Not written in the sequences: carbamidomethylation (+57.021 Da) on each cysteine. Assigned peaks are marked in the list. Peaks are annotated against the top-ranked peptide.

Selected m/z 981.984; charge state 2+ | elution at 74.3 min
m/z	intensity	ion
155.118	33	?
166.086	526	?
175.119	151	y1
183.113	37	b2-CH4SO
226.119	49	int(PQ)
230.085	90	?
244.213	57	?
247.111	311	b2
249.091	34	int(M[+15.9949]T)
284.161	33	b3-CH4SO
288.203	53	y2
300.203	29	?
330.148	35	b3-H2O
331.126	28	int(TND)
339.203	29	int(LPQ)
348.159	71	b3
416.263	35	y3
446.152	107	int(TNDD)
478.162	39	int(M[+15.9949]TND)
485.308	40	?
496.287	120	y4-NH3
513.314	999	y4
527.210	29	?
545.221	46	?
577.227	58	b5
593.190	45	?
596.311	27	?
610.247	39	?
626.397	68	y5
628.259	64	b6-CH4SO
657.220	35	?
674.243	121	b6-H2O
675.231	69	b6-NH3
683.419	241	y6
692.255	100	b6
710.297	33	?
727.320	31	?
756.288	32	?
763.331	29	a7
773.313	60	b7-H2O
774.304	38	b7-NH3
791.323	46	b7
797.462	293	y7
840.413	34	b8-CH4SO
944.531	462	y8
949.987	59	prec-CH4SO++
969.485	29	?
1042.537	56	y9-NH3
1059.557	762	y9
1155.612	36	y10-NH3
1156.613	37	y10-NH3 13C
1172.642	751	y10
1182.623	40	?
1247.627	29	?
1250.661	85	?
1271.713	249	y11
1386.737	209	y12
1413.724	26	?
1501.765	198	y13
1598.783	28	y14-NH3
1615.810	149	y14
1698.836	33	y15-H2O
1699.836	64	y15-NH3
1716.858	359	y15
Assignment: VM[+15.9949]TNDDVIDFNGLPQLR [0.99]
Modified residues: oxidation on M2 | Chemical formula: C84H135N23O29S | Intensity explained: 84% | Backbone bonds with an ion: 15 of 16 | Source protein: Uncharacterized protein (EHI_177440, C4LY47) | Taxon: Entamoeba histolytica | Neutral mass: 1961.953 Da | Stretches of unproven order: V1-M2

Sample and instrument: Derived from Entamoeba histolytica HM-1:IMSS. Conditions of this sample: strain: HM-1:IMSS; material: trophozoites; genotype: HA-EhRacM overexpression; treatment: DSP crosslinking; medium: BIS medium; extract: anti-HA co-immunoprecipitation eluate. Digestion: trypsin. Instrument: Orbitrap Fusion Lumos.